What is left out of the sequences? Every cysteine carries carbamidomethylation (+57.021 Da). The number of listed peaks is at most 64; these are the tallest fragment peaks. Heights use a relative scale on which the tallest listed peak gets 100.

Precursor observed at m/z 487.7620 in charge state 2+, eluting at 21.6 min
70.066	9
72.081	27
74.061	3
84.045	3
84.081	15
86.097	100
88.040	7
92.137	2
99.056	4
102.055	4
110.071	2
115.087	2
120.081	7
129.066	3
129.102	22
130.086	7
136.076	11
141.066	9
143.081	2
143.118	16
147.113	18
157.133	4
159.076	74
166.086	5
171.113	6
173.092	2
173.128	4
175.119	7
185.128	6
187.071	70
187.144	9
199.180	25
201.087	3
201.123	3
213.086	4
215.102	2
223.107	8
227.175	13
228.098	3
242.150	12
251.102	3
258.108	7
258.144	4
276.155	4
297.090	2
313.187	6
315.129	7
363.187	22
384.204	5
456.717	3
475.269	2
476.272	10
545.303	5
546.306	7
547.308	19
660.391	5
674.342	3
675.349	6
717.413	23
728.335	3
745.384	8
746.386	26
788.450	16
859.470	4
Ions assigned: 84.045 is Imm-E-H2O; 84.081 is Imm-K-NH3; 86.097 is Imm-L/I; 88.040 is a1; 102.055 is Imm-E; 115.087 is int AA-CO; 129.066 is int AG; 129.102 is y1-H2O; 130.086 is y1-NH3; 143.081 is int AA; 143.118 is int GL-CO; 147.113 is y1; 157.133 is int LA-CO; 159.076 is a2; 171.113 is int GL; 173.128 is int IS-CO; 185.128 is int LA; 187.071 is b2; 201.123 is int IS; 242.150 is int AGL; 258.108 is b3; 258.144 is y2-H2O; 276.155 is y2; 313.187 is int AAGL; 315.129 is b4; 363.187 is y3; 476.272 is y4; 547.308 is y5; 660.391 is y6; 717.413 is y7; 788.450 is y8
Proposed peptides:
1. DAAGLAISEK	99%
Modified residues: none | Molecular formula: C41H71N11O16 | Calculated monoisotopic mass: 973.5080 Da | Precursor mass error: +1.5 ppm | Backbone bonds with an ion: 8 of 9 | Stretches of unproven order: D1-A2

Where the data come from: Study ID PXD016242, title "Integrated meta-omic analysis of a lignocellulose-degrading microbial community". Sample details: organism: SEM1b microbial consortium (Ruminiclostridium thermocellum, Coprothermobacter proteolyticus, Methanothermobacter thermautotrophicus and others); material: cells from culture; medium: spruce cellulose medium; time: 23 h. The digesting enzyme was trypsin. The mass spectrometer used was Q Exactive, with HCD as the fragmentation method.